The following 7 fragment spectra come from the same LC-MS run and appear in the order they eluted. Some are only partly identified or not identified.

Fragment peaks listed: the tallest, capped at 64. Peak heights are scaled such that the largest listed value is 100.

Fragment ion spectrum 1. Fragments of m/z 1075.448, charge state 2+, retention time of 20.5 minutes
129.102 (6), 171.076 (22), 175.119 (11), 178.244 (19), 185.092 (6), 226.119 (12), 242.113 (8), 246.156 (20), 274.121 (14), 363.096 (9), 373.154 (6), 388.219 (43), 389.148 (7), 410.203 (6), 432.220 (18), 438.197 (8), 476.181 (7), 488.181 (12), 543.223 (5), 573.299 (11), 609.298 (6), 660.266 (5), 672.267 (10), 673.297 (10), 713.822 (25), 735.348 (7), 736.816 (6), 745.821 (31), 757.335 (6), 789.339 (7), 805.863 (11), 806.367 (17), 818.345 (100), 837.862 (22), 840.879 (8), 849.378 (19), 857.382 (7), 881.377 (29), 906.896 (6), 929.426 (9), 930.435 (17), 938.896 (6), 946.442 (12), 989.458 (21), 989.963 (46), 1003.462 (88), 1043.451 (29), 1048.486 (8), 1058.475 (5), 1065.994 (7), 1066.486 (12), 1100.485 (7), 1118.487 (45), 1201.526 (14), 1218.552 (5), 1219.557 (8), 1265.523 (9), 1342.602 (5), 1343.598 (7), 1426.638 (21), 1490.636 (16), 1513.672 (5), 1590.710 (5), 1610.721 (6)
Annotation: 175.119 (y1 +R), 246.156 (y2 +A), 432.220 (y4 +GE), 818.345 (y7 +PC[Carbamidomethyl]E), 946.442 (y8 +K), 1003.462 (y9 +G), 1118.487 (y10 +N[Deamidated]), 1265.523 (y11 +M[Oxidation]), 1490.636 (y13 +PQ), 745.821 (y13^2+), 789.339 (y14^2+ +S), 837.862 (y15^2+ +P), 881.377 (y16^2+ +S), 938.896 (y17^2+ +N[Deamidated]), 274.121 (b2 +LC[Carbamidomethyl]), 389.148 (b3 +N[Deamidated]), 476.181 (b4 +S), 660.266 (b6 +PS), 1100.485 (y10-18), 1201.526 (y11-64), 1426.638 (y13-64), 713.822 (y13-64^2+), 736.816 (y13-18^2+), 1513.672 (y14-64), 757.335 (y14-64^2+), 1610.721 (y15-64), 805.863 (y15-64^2+), 849.378 (y16-64^2+), 906.896 (y17-64^2+), 1043.451 (prec-64^2+), 185.092 (SP internal), 226.119 (PQ internal), 363.096 (C[Carbamidomethyl]N[Deamidated]S internal), 373.154 (PQM[Oxidation] internal), 410.203 (PSPQ internal), 488.181 (PQM[Oxidation]N[Deamidated] internal), 672.267 (PSPQM[Oxidation]N[Deamidated] internal), 673.297 (PQM[Oxidation]N[Deamidated]GK internal), 806.367 (y15-64^2+ iso1)
Sequences that fit:
#1 LC[Carbamidomethyl]N[Deamidated]SPSPQM[Oxidation]N[Deamidated]GKPC[Carbamidomethyl]EGEAR: 95%
Formula: C84H136N26O34S3; Calculated monoisotopic mass: 2148.8874 Da; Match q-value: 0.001; Protein: Thrombospondin-1 (THBS1, P07996)

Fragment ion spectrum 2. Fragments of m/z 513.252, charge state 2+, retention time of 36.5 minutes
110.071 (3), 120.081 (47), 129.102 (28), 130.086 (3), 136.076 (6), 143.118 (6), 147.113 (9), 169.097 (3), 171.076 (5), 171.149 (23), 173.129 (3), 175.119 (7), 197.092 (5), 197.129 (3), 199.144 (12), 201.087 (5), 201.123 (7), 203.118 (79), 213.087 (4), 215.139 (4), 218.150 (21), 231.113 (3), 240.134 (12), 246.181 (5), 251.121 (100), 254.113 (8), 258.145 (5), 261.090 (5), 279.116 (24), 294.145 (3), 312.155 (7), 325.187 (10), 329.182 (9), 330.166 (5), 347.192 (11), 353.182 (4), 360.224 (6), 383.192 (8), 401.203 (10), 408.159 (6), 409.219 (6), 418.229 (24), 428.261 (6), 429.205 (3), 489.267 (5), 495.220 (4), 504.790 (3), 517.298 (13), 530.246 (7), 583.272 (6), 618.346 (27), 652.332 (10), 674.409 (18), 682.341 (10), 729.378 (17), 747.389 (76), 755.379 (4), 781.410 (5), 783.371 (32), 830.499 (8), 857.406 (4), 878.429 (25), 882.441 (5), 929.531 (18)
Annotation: 218.150 (y2 +KA), 347.192 (y3 +E), 418.229 (y4 +A), 517.298 (y5 +V), 618.346 (y6 +T), 747.389 (y7 +E), 878.429 (y8 +M), 279.116 (b2 +FM), 408.159 (b3 +E), 201.123 (y2-17), 329.182 (y3-18), 330.166 (y3-17), 401.203 (y4-17), 729.378 (y7-18), 251.121 (a2), 201.087 (AE internal), 240.134 (EK-18 internal), 258.145 (EK internal), 261.090 (ME internal), 120.081 (imm. F)
Sequences that fit:
#1 FMETVAEKA: 99%
Formula: C45H72N10O15S; Calculated monoisotopic mass: 1024.4899 Da; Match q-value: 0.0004; Protein: Clusterin (CLU, P10909); Termini: one end was not made by the enzyme

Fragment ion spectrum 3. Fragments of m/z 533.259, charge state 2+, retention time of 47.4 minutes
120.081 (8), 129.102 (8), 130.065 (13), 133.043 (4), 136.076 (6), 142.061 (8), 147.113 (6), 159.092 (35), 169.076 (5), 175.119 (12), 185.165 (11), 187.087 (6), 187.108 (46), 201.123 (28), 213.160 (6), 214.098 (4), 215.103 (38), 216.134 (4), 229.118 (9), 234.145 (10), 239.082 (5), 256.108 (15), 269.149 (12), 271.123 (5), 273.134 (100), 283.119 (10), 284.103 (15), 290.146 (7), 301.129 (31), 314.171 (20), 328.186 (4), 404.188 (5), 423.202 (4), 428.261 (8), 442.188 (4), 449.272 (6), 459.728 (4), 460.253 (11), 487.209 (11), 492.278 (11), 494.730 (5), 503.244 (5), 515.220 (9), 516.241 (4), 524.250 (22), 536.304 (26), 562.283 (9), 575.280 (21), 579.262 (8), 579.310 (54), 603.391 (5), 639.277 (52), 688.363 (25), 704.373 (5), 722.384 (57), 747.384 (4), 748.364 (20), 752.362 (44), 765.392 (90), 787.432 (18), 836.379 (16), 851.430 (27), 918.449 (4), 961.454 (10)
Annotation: 147.113 (y1 +K), 234.145 (y2 +S), 492.278 (y4 +SK[Carbamyl]), 579.310 (y5 +S), 765.392 (y6 +W), 301.129 (b2 +NW), 487.209 (b3 +W), 129.102 (y1-18), 216.134 (y2-18), 562.283 (y5-17), 747.384 (y6-18), 748.364 (y6-17), 283.119 (b2-18), 284.103 (b2-17), 273.134 (a2), 524.250 (prec-18^2+), 159.092 (imm. W)
Sequences that fit:
#1 NWWSSK[Carbamyl]SK: 90%
Formula: C48H68N14O14; Calculated monoisotopic mass: 1064.5039 Da; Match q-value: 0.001; Protein: Collagen alpha-1(II) chain (COL2A1, P02458)

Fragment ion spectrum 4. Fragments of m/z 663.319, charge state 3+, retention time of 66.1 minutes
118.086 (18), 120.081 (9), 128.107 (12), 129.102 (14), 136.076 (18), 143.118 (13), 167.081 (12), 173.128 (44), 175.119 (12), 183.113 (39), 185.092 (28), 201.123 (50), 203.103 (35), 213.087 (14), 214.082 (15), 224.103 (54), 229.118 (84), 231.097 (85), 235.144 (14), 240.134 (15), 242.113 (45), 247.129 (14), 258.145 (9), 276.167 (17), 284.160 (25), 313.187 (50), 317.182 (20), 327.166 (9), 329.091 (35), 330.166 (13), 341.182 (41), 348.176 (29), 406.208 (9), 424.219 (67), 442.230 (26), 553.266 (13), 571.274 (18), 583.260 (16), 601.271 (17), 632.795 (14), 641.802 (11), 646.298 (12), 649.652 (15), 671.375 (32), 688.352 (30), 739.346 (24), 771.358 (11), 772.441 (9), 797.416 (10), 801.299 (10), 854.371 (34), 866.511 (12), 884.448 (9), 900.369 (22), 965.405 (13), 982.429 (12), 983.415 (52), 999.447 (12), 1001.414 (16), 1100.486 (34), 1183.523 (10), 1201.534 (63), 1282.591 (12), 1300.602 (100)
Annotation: 118.086 (y1 +V), 247.129 (y2 +E), 348.176 (y3 +T), 688.352 (y7), 201.123 (b2 +VT), 797.416 (b8), 884.448 (b9 +S), 1201.534 (b12 +DSD), 601.271 (b12^2+), 1300.602 (b13 +V), 771.358 (b16^2+ +PSG), 229.118 (y2-18), 330.166 (y3-18), 183.113 (b2-18), 284.160 (b3-18), 1183.523 (b12-18), 1282.591 (b13-18), 641.802 (b13-18^2+), 173.128 (a2), 224.103 (PSG-18 internal), 240.134 (VAS-18 internal), 242.113 (PSG internal), 258.145 (VAS internal), 341.182 (VPSG internal), 442.230 (PSGVT internal), 571.274 (PSGVTE internal)
Sequences that fit:
#1 VTTVASHTSDSDVPSGVTEV: 90%
Formula: C82H134N22O35; Calculated monoisotopic mass: 1986.9382 Da; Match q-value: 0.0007; Protein: Clusterin (CLU, P10909); Termini: one end was not made by the enzyme

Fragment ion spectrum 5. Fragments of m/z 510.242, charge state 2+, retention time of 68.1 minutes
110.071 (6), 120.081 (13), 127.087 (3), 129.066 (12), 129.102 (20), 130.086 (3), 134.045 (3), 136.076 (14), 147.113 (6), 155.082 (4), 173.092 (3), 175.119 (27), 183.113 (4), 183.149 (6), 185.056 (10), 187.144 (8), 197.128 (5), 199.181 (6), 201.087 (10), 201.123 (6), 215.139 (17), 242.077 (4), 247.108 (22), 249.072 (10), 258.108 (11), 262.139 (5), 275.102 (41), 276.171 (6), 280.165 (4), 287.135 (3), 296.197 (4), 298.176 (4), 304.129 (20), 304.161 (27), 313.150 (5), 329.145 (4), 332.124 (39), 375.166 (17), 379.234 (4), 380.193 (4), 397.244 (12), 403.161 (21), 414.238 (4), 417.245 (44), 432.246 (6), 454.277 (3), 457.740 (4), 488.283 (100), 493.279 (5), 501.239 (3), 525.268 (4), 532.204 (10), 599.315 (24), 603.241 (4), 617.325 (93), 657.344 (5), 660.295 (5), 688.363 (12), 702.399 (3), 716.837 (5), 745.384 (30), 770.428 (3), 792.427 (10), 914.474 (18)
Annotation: -
Sequences that fit: no confident match

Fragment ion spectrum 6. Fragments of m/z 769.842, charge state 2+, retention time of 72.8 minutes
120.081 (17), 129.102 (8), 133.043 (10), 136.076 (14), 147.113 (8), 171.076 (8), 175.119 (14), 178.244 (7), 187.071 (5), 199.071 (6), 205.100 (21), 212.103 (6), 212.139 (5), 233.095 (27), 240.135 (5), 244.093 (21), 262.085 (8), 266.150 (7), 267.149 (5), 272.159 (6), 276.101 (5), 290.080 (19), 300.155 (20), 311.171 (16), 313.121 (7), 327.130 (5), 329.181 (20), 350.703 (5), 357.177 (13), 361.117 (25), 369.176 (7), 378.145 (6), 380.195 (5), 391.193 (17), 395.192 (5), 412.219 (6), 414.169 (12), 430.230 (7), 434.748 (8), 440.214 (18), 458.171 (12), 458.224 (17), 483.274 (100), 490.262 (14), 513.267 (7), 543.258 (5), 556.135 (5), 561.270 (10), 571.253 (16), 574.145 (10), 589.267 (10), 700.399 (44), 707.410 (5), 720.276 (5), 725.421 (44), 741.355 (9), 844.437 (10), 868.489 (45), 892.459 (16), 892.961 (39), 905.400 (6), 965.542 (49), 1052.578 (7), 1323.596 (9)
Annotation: 175.119 (y1 +R), 391.193 (y3 +SE), 490.262 (y4 +V), 700.399 (y6 +PI), 868.489 (y8 +PA), 434.748 (y8^2+), 965.542 (y9 +P), 483.274 (y9^2+), 1052.578 (y10 +S), 574.145 (b5), 556.135 (b5-18), 266.150 (PPA internal), 136.076 (imm. Y)
Sequences that fit:
#1 YC[Trioxidation]GDSPPAPIVSER: 85%
Formula: C64H99N17O25S; Calculated monoisotopic mass: 1537.6719 Da; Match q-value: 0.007; Protein: Procollagen C-endopeptidase enhancer 2 (PCOLCE2, Q9UKZ9)

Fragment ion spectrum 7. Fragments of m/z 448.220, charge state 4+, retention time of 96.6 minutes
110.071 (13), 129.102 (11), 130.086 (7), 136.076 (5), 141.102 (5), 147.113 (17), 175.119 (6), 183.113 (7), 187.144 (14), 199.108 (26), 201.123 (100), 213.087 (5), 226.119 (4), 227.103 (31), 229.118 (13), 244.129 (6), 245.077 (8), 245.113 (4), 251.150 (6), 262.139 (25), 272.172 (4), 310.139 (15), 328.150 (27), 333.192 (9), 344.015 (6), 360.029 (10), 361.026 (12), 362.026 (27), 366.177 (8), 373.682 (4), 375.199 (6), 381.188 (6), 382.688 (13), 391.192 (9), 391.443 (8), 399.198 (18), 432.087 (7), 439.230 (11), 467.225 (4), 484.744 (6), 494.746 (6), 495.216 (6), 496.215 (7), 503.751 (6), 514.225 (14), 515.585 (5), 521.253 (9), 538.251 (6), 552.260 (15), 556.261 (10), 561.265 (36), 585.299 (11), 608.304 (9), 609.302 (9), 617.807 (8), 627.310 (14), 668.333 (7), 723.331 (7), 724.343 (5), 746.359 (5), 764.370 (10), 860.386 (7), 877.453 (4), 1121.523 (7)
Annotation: 147.113 (y1 +K), 262.139 (y2 +N[Deamidated]), 399.198 (y3 +H), 514.225 (y4 +D), 627.310 (y5 +L), 764.370 (y6 +H), 382.688 (y6^2+), 877.453 (y7 +L), 439.230 (y7^2+), 503.751 (y8^2+ +E), 1121.523 (y9 +N[Deamidated]), 561.265 (y9^2+), 617.807 (y10^2+ +L), 668.333 (y11^2+ +T), 521.253 (y13^3+ +PE), 391.192 (y13^4+), 229.118 (b2 +DL), 556.261 (b5 +PET), 129.102 (y1-18), 130.086 (y1-17), 244.129 (y2-18), 245.113 (y2-17), 381.188 (y3-18), 496.215 (y4-18), 609.302 (y5-18), 746.359 (y6-18), 373.682 (y6-18^2+), 494.746 (y8-18^2+), 552.260 (y9-18^2+), 724.343 (y12-17^2+), 538.251 (b5-18), 201.123 (a2), 199.108 (PE-28 internal), 227.103 (PE internal), 245.077 (N[Deamidated]E internal), 251.150 (LH internal), 310.139 (PET-18 internal), 328.150 (PET internal), 366.177 (HLD internal), 495.216 (N[Deamidated]ELH internal), 110.071 (imm. H), 391.443 (y13^4+ iso1)
Sequences that fit:
#1 DLPETLN[Deamidated]ELHLDHN[Deamidated]K: 99%
Formula: C77H120N20O29; Calculated monoisotopic mass: 1788.8530 Da; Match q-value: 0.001; Protein: Biglycan (BGN, P21810)

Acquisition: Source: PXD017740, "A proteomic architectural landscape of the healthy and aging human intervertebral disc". Organism(s): Homo sapiens. The peptides come from proteins digested with trypsin. Acquisition details: instrument Orbitrap Fusion Lumos, fragmentation HCD.